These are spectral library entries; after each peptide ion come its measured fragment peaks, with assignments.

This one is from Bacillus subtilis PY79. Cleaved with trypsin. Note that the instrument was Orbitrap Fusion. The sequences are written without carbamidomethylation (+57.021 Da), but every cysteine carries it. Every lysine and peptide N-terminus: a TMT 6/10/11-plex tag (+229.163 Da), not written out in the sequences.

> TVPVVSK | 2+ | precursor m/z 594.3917
110.072 5
169.134 4 int(VP-CO)
175.119 2
176.160 7
188.160 4
197.129 4 int(VP)
201.223 2
230.171 33 intact tag
248.181 10
259.274 100
287.192 6
296.198 2 int(VPV)
303.224 9 a1
305.183 1
313.208 4
317.259 1
330.235 2
331.219 39 b1
358.266 2 y1-H2O
376.277 11 y1
386.262 3
400.273 1
402.293 14 a2
404.251 1
412.277 5 b2-H2O
415.267 2
430.288 28 b2
463.309 20 y2
499.309 2
527.341 1 b3
562.378 17 y3
572.376 1
598.415 3 a4
600.369 5
611.352 2
626.410 8 b4
661.447 5 y4
662.373 2
697.484 2 a5
725.479 6 b5
740.490 2 y5-H2O
758.500 62 y5
761.440 2
812.510 3 b6
830.525 2
857.568 9 y6
914.609 3
958.616 5
986.639 1
1012.635 3
1029.648 26
1169.773 2
1187.780 58 p
Estimated confidence: 99%

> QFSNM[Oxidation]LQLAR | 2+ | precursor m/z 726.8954
101.071 1 imm Q
158.093 2 y1-NH3
175.119 9 y1
176.160 3
188.160 2
229.130 2 y2-NH3
230.171 14 intact tag
242.151 1
246.157 1 y2
247.198 2
248.182 3
259.274 48
330.235 6 a1
342.215 2 y3-NH3
358.230 12 b1
413.252 2
477.304 3 a2
487.301 1 y4
505.299 4 b2
541.311 3
564.336 1 a3
583.359 1 y5-NH3
592.332 4 b3
600.385 4 y5
624.341 5
626.365 1
631.349 1
635.373 1
659.380 5
661.353 2
678.380 6 a4
683.423 2 y6-CH4SO
685.894 1
686.386 5
706.375 12 b4
719.386 3
761.416 1
780.442 1
789.412 17 b5-CH4SO
797.465 2 y7-CH4SO
848.485 2
853.411 8 b5
874.500 2
884.498 8 y8-CH4SO
902.497 11 b6-CH4SO
919.523 2
966.497 2 b6
1002.560 2
1013.538 2
1030.562 16 b7-CH4SO
1094.555 2 b7
1142.598 2
1143.633 3 b8-CH4SO
1159.625 7
1160.613 3
1161.587 3
1213.638 9
1230.658 55
1279.633 2
1295.657 2
1303.737 4
1318.713 23
1346.745 3
1388.789 100
Estimated confidence: 99%

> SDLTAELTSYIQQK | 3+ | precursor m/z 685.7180
102.055 7 imm E
110.072 13
120.081 10
136.076 24 imm Y
171.077 3
176.160 4
178.232 3
197.129 4
201.088 4 int(AE)
230.171 38 intact tag
248.182 18
259.272 94
315.260 4
329.240 4
339.167 7
343.255 5
376.277 52 y1
410.205 5
415.252 4
432.231 10 b2
433.298 4
447.314 7
457.299 6
463.309 5
473.257 3
477.325 9
487.310 10 y2-NH3
489.362 6
504.336 28 y2
518.352 5
542.389 4
545.316 10 b3
570.383 14
589.389 4
614.385 11 y3-H2O
615.369 17 y3-NH3
628.352 13 b4-H2O
632.395 33 y3
646.363 24 b4
656.421 4
675.370 9
689.405 6 a5
699.391 14 b5-H2O
717.401 37 b5
733.447 5
745.480 17 y4
766.505 9
774.438 5
818.449 9 a6
846.444 100 b6
908.542 6 y5
959.528 19 b7
995.576 7 y6
1042.565 11 b8-H2O
1060.577 9 b8
1111.586 13
1129.596 21 b9-H2O
1147.607 4 b9
1450.766 12
1524.751 4
1563.853 7
1700.911 14
1735.876 5
1848.962 5
Estimated confidence: 99%

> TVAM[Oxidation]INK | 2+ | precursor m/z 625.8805
150.109 1
176.160 6
188.160 4
230.171 34 intact tag
248.182 5
259.264 100
273.213 2
287.193 3
288.236 2
301.245 2
303.224 6 a1
317.259 1
331.219 16 b1
360.258 2
376.277 9 y1
386.261 1
402.293 9 a2
412.277 2 b2-H2O
430.288 15 b2
473.294 1 y2-NH3
473.330 2 a3
490.320 11 y2
501.325 13 b3
530.835 2
558.866 4
566.354 8
572.372 2
573.360 2
584.363 6 b4-CH4SO
587.377 2
593.884 5 p-CH4SO++
594.385 71
600.354 2
603.405 6 y3
643.436 9
648.360 1 b4
686.442 9 y4-CH4SO
697.446 4 b5-CH4SO
757.479 6 y5-CH4SO
758.482 11
811.491 1 b6-CH4SO
812.489 3
813.479 2
829.505 1
830.507 3
856.548 3 y6-CH4SO
857.550 8
876.490 1
957.595 1
958.598 8
973.573 2
985.608 2
994.597 2
1011.620 2
1012.613 8
1028.632 5
1029.634 60
1076.613 3
1078.604 2
1093.634 10
1169.729 14
1233.740 2
1234.743 2
1236.737 6
Estimated confidence: 99%